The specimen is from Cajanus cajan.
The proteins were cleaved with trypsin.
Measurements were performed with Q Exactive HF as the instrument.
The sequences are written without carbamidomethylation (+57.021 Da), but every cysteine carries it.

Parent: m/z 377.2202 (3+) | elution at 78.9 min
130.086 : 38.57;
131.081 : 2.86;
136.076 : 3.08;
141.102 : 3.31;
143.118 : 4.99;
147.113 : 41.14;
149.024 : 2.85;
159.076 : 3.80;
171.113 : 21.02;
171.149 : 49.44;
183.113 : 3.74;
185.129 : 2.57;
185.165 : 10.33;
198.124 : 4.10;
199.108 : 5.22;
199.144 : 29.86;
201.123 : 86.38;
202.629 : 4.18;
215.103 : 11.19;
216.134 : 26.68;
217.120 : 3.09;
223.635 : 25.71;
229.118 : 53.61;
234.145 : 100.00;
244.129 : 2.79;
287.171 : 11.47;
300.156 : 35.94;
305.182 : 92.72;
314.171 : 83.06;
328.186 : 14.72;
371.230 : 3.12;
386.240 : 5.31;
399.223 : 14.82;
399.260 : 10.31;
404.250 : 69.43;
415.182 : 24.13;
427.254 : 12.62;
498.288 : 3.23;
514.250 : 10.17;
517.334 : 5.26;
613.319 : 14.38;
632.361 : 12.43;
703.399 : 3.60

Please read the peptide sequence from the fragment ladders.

With a charge of 3+, the precursor at m/z 377.2202 amounts to 1128.639 Da as a neutral molecule.

y ladder as read from the C-terminus, with water plus a proton (19.018) as the base:
y1 147.113: +128.095 = K
y2 234.145: +87.032 = S
y3 305.182: +71.037 = A
y4 404.250: +99.068 = V
y5 517.334: +113.084 = L/I
y6 632.361: +115.027 = D
y7 703.399: +71.038 = A
Intact peptide (MH+) less the final y ion: 426.25 = residues left unassigned

b series read N-terminus first; origin at a proton (1.007):
b2 199.144: +198.137 = possibly V + V
b3 314.171: +115.027 = D
b4 427.254: +113.083 = L/I
b5 498.288: +71.034 = A
b6 613.319: +115.031 = D

The steps fix [gap 198.137]DLADLVASK, where a mass stands for residues that they leave open. Leu and Ile weigh the same, so both are written L.

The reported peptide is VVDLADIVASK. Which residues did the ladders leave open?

The gap of 198.137 is VV, calculated 198.137.
Its calculated mass is 1128.639 Da, and the precursor gives 1128.639.

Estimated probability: 0.99
Interpreted peaks:
y1-NH3: 130.09
int AS-CO: 131.08
int VA-CO: 143.12
y1: 147.11
int AS: 159.08
int VA: 171.11
a2: 171.15
int LA: 185.13
b2: 199.14
int DL-CO: 201.12
y4++: 202.63
int VD: 215.10
y2-H2O: 216.13
y2-NH3: 217.12
int DL: 229.12
y2: 234.15
y3-H2O: 287.17
int DLA: 300.16
y3: 305.18
b3: 314.17
int VDL: 328.19
int IVAS: 371.23
y4-H2O: 386.24
int VDLA: 399.22
a4: 399.26
y4: 404.25
int DLAD: 415.18
b4: 427.25
b5: 498.29
y5: 517.33
b6: 613.32
y6: 632.36
y7: 703.40